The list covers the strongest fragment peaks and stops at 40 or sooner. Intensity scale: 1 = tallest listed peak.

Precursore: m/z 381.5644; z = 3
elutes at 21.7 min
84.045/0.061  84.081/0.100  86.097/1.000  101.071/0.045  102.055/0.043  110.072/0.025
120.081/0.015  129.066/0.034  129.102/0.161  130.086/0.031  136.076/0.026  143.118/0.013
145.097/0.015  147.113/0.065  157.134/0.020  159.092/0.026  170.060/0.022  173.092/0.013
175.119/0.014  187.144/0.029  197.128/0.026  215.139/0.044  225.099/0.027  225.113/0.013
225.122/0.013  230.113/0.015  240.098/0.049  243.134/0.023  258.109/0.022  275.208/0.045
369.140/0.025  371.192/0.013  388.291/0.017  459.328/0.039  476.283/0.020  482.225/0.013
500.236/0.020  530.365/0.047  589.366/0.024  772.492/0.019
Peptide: IEQELAAIKK
Confidence: confident, 99%
Modifications: none
Elemental formula: C51H91N13O16
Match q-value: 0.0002
Protein match: Collagen alpha-1(XII) chain (COL12A1, Q99715)
Precursor neutral mass: 1141.671 Da
Peak assignments:
- L/I immonium, 86.097
- y1-H2O, 129.102
- K-NH3 immonium, 84.081
- y1, 147.113
- E-H2O immonium, 84.045
- EQ-H2O internal, 240.098
- y5, 530.365
- Q immonium, 101.071
- y2, 275.208
- a2, 215.139
- E immonium, 102.055
- y4, 459.328
- y1-NH3, 130.086
- b2, 243.134
- EQ internal, 258.109
- b4, 500.236
- y7, 772.492
- y3, 388.291
- EQ-CO internal, 230.113
- b3, 371.192
- b4-H2O, 482.225
- b2-H2O, 225.122

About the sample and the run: The sample was prepared from Homo sapiens. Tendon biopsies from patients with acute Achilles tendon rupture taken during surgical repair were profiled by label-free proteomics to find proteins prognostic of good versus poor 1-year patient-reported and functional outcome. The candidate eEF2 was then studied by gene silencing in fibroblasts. Sample conditions: material: Achilles tendon biopsy; clinical group: acute Achilles tendon rupture; method: C18 nanoLC, Q Exactive HF, data-dependent HCD. The enzyme used for digestion was trypsin. For these spectra the fragmentation method was HCD.